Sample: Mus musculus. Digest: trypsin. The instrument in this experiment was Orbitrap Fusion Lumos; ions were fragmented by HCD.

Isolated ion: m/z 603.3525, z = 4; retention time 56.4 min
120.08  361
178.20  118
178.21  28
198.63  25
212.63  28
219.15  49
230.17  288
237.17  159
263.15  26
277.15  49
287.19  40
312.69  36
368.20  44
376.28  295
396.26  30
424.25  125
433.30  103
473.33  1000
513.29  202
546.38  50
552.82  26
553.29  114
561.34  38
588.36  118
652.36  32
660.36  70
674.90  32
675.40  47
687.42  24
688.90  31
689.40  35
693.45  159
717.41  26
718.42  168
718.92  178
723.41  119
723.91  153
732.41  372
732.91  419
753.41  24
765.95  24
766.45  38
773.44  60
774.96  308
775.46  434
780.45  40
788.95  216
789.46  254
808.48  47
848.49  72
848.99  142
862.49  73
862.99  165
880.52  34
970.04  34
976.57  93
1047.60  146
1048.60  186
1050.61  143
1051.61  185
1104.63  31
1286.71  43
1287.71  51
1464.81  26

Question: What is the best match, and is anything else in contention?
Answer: [+229.1629]-GHEVTVLRPSASIFVDPK[+229.1629]
Confidence: 0.99
Next best: none in contention

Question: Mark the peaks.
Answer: 120.08 = immonium F; 212.63 = b2(2+); 230.17 = whole tag; 237.17 = y2(2+); 277.15 = b3(2+); 287.19 = b1; 368.20 = b5-18(2+); 376.28 = y1; 396.26 = a2; 424.25 = b2; 473.33 = y2; 552.82 = b8-17(2+); 553.29 = b3; 561.34 = b8(2+); 588.36 = y3; 652.36 = b4; 687.42 = y4; 688.90 = b11(2+); 689.40 = b11(2+) M+1; 732.41 = b12(2+); 732.91 = b12(2+) M+1; 753.41 = b5; 788.95 = b13(2+); 789.46 = b13(2+) M+1; 862.49 = b14(2+); 1104.63 = b8-17
Probably co-isolated: [+229.1629]-APDFLGK[+229.1629] (2+), giving 433.30 = y2; 513.29 = b3; 546.38 = y3; 660.36 = b4; 693.45 = y4; 773.44 = b5; 808.48 = y5